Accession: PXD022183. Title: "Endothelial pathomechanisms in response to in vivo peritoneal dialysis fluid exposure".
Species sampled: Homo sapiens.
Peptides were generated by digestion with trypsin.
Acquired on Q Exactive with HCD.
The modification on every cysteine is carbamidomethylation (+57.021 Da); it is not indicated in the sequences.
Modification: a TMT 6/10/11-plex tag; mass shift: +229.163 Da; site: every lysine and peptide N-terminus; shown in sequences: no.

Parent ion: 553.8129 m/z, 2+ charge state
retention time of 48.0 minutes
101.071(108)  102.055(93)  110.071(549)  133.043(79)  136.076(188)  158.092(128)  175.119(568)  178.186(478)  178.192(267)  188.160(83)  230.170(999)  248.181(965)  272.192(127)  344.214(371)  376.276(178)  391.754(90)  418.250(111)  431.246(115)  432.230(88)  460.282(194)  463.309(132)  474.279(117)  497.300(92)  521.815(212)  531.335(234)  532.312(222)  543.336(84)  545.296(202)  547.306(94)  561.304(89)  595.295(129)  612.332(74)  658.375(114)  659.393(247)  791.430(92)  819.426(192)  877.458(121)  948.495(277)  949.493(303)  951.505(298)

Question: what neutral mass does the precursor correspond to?
1105.611 Da, which is the difference m/z − 1.00728 multiplied by 2.

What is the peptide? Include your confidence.
STLQCIR - secure

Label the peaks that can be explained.
175.119 is y1, 418.250 is b2, 531.335 is b3, 659.393 is b4, 819.426 is b5, 158.092 is y1-NH3, 791.430 is a5, 545.296 is p-NH3++, 101.071 is Imm-Q, 133.043 is Imm-C(cam), 230.170 is intact tag

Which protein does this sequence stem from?
WD repeat-containing protein 3 (WDR3, Q9UNX4), residues 444 to 450.

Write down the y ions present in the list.
y1.

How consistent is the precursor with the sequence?
Using the theoretical m/z of 553.8131, one obtains an error of -0.4 ppm.